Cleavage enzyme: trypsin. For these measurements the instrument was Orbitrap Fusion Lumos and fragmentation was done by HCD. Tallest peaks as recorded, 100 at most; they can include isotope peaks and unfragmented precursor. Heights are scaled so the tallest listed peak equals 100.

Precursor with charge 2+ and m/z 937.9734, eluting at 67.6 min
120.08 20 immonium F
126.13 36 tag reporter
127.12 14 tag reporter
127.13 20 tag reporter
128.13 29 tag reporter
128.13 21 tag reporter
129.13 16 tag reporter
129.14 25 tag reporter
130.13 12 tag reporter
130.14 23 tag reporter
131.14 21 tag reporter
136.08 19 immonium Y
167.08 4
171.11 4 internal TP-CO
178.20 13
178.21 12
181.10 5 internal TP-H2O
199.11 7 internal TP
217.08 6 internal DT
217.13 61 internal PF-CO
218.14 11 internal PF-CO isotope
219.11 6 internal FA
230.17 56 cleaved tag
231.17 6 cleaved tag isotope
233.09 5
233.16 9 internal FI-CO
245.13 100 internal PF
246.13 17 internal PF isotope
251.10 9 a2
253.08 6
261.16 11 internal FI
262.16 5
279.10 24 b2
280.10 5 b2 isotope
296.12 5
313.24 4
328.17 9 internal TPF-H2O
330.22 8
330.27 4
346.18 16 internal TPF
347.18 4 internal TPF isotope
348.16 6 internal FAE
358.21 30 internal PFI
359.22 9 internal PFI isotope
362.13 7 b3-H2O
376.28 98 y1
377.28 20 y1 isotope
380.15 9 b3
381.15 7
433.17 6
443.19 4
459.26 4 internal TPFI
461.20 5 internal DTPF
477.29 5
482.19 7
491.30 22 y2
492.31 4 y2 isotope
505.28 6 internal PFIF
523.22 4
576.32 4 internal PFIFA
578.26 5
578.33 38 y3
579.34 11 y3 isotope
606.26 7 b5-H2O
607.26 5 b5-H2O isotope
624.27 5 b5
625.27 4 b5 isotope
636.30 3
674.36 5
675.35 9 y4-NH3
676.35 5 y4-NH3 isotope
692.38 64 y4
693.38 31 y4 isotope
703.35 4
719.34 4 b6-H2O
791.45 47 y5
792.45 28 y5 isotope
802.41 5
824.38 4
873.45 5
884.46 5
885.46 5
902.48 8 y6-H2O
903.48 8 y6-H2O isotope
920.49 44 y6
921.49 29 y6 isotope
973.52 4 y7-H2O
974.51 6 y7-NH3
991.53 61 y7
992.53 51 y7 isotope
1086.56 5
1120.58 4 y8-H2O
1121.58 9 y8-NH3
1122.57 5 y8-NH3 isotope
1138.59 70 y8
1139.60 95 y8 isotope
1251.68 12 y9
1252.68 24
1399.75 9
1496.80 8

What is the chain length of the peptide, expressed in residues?
Residue count: 14.

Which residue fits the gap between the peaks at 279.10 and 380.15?
A residue mass of 101.05, that of threonine (T), matches the observed gap of 101.05.

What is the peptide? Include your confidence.
* YDTPFIFAEVNSDK[TMT6plex] - near certain, 99%

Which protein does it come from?
Protein-glutamine gamma-glutamyltransferase K (Tgm1, Q9JLF6), residues 488 to 501.

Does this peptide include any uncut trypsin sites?
No missed sites.

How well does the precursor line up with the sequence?
The calculated m/z equals 937.9723; accordingly, the error equals +1.2 ppm.

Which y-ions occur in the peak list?
y1, y2, y3, y4, y5, y6, y7, y8 and y9.